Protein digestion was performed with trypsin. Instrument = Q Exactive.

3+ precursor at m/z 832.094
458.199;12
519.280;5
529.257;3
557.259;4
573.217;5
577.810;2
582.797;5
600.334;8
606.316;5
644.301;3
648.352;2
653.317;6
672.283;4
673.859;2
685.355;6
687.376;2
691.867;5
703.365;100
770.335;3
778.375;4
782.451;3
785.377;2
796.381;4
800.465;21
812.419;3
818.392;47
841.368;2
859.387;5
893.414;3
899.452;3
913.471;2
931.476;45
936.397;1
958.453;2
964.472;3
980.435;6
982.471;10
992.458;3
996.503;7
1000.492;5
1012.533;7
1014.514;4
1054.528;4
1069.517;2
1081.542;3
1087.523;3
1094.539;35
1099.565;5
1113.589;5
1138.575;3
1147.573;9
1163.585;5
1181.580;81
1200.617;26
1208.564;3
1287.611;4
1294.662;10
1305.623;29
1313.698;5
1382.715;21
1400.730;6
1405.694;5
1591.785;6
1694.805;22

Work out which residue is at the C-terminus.
K, lysine.

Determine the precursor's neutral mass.
A neutral mass of 2493.260 Da follows from (m/z − 1.00728) × 3.

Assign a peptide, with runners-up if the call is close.
SISVGDKLPDSTLSYLDPSTGDVK 0.99

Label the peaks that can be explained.
y(5) (519.280) | y(6) +S (606.316) | y(7) +P (703.365) | y(8) +D (818.392) | y(9) +L (931.476) | y(10) +Y (1094.539) | y(11) +S (1181.580) | y(12) +L (1294.662) | y(16) (1694.805) | y(20)++ (1054.528) | y(22)++ +SV (1147.573) | b(7) (687.376) | b(10) +LPD (1012.533) | b(11) +S (1099.565) | b(12) +T (1200.617) | b(13) +L (1313.698) | b(14) +S (1400.730) | y(7)-H2O (685.355) | y(9)-H2O (913.471) | y(22)-H2O++ (1138.575) | b(8)-H2O (782.451) | b(13)-H2O++ (648.352) | b(14)-H2O (1382.715) | b(14)-H2O++ (691.867) | int PSTGDV (557.259)

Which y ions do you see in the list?
y5, y6, y7, y8, y9, y10, y11, y12, y16, y20 and y22.

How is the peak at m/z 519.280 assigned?
m/z 519.280 is identified as y(5), representing the last 5 residues (TGDVK), charge 1+.

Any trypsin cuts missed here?
Cleavage did not occur after K7; the total is 1.